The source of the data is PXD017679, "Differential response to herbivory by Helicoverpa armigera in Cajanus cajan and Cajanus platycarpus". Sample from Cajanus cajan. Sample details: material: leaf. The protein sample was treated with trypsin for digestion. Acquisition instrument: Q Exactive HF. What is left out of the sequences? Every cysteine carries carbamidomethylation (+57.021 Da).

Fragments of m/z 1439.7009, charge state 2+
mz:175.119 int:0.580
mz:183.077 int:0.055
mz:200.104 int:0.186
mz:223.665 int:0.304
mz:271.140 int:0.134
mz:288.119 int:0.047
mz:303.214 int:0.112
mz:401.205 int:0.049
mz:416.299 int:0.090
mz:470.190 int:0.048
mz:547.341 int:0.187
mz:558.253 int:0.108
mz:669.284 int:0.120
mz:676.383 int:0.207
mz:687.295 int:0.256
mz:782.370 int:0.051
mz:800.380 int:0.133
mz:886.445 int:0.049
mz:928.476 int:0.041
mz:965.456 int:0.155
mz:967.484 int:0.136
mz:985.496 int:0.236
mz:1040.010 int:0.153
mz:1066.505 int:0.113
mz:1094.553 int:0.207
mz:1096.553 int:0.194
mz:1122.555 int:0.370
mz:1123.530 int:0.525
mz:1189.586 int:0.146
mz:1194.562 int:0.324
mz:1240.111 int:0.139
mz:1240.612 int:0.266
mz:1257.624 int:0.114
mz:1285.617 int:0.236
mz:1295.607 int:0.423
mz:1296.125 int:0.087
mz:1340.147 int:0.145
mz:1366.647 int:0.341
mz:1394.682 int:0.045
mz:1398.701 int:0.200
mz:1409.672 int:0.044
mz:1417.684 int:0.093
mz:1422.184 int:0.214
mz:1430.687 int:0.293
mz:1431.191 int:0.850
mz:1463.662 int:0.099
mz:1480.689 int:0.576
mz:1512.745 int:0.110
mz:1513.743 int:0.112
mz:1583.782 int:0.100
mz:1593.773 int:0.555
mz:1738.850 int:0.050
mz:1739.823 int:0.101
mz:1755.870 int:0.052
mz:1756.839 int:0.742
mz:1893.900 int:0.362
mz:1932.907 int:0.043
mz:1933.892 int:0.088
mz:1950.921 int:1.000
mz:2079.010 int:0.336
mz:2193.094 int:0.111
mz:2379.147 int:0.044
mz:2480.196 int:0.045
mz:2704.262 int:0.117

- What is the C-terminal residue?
  R (arginine).

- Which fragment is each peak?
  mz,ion
175.119,y1 +R
303.214,y2 +K
416.299,y3 +I
547.341,y4 +M
676.383,y5 +E
965.456,y7 +CE
1066.505,y8 +T
1123.530,y9 +G
1194.562,y10 +A
1295.607,y11 +T
1366.647,y12 +A
1480.689,y13 +N
1593.773,y14 +L
1756.839,y15 +Y
1893.900,y16 +H
1950.921,y17 +G
2079.010,y18 +K
1040.010,y18²⁺
1096.553,y19²⁺ +I
1189.586,y21²⁺ +GE
1240.111,y22²⁺ +T
1340.147,y24²⁺ +AE
200.104,b2 +AQ
271.140,b3 +A
558.253,b6 +ETG
687.295,b7 +E
800.380,b8 +I
928.476,b9 +K
985.496,b10 +G
1122.555,b11 +H
1285.617,b12 +Y
1398.701,b13 +L
1512.745,b14 +N
1583.782,b15 +A
1755.870,b17 +TA
2704.262,b25
1463.662,y13-NH3
1739.823,y15-NH3
1932.907,y17-H2O
1933.892,y17-NH3
1296.125,y23-NH3²⁺
183.077,b2-NH3
669.284,b7-H2O
782.370,b8-H2O
967.484,b10-H2O
1738.850,b17-NH3
1257.624,a12
1430.687,p-H2O²⁺
1431.191,p-NH3²⁺
288.119,internal-ETG
401.205,internal-TGEI
1240.612,y22²⁺ M+1
1513.743,b14 M+1

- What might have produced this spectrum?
  AQAETGEIKGHYLNATAGTCEEMIKR 0.99